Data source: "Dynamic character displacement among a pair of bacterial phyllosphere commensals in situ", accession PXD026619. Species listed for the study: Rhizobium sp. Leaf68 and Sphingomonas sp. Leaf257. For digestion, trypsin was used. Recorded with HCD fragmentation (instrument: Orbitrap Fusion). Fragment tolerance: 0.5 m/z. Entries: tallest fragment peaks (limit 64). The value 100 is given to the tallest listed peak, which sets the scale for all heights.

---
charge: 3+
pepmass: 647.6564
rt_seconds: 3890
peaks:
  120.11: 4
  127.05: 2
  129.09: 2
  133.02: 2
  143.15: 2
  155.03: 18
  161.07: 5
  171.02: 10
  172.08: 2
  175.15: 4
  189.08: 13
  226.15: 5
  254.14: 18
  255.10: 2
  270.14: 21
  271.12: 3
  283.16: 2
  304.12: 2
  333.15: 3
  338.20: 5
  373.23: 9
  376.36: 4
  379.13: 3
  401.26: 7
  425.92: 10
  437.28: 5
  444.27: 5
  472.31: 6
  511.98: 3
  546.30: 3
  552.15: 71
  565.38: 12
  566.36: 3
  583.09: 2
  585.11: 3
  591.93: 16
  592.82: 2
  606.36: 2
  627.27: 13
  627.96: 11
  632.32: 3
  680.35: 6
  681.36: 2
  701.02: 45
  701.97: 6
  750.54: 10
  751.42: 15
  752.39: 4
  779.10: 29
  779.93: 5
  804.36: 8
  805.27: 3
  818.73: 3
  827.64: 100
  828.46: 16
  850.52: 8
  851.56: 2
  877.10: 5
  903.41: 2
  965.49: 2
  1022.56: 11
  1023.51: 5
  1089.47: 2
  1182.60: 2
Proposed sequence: TSVPGVFAC[+57.0215]GDVADKVYR
ID confidence: confident
Backbone bonds with an ion: 16 of 17
Residues the ladder does not order: T1-S2
Peaks accounted for:
175.15	y1
338.20	y2
437.28	y3
565.38	y4
283.16	y4^2
680.35	y5
751.42	y6
376.36	y6^2
850.52	y7
425.92	y7^2
965.49	y8
1022.56	y9
511.98	y9^2
1182.60	y10
591.93	y10^2
627.27	y11^2
701.02	y12^2
750.54	y13^2
779.10	y14^2
827.64	y15^2
552.15	y15^3
877.10	y16^2
189.08	b2
171.02	b2-18
270.14	b3-18
161.07	a2
120.11	F immonium
566.36	y4 isotope
681.36	y5 isotope
752.39	y6 isotope
851.56	y7 isotope
1023.51	y9 isotope